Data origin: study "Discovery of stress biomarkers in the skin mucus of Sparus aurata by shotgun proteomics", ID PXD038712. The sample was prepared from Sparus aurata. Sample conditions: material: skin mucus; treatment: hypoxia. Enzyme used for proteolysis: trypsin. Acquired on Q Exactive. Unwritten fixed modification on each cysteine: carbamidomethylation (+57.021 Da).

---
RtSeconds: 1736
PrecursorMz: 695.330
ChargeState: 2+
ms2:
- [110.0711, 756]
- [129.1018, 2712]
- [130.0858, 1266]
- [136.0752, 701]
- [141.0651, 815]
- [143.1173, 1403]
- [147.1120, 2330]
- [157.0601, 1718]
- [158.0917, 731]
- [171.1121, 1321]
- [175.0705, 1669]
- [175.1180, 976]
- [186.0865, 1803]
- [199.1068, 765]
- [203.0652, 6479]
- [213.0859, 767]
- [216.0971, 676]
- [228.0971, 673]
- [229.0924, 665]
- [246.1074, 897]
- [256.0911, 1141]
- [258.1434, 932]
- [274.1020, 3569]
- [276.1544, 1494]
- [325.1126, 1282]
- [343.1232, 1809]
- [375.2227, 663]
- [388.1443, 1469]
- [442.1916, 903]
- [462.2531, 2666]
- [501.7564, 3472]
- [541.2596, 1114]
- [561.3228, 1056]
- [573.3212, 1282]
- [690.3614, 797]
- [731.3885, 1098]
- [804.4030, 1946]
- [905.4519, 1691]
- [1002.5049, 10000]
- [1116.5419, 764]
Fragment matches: 129.1018 y1-H2O, 130.0858 y1-NH3, 147.1120 y1, 158.0917 int. AN-CO, 171.1121 int. PT-CO, 175.0705 a2, 186.0865 int. AN, 199.1068 int. PT, 203.0652 b2, 216.0971 int. TN, 246.1074 a3, 256.0911 b3-H2O, 258.1434 y2-H2O, 274.1020 b3, 276.1544 y2, 375.2227 y3, 388.1443 b4, 442.1916 int. PTNE, 462.2531 y4, 501.7564 y9++, 541.2596 int. PTNEV, 561.3228 y5, 690.3614 y6, 804.4030 y7, 905.4519 y8, 1002.5049 y9, 1116.5419 y10
Possible peptides:
#1 SDANPTNEVSVEK 99%
Theoretical neutral mass: 1388.6420 Da
Share of listed intensity explained: 80%
Cleavages seen: 11 of 12
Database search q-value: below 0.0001
From protein: Haptoglobin (hp, A0A1Z1ED51)
Residues: 120-132
Species: Sparus aurata
Residues the ladder does not order: S1-D2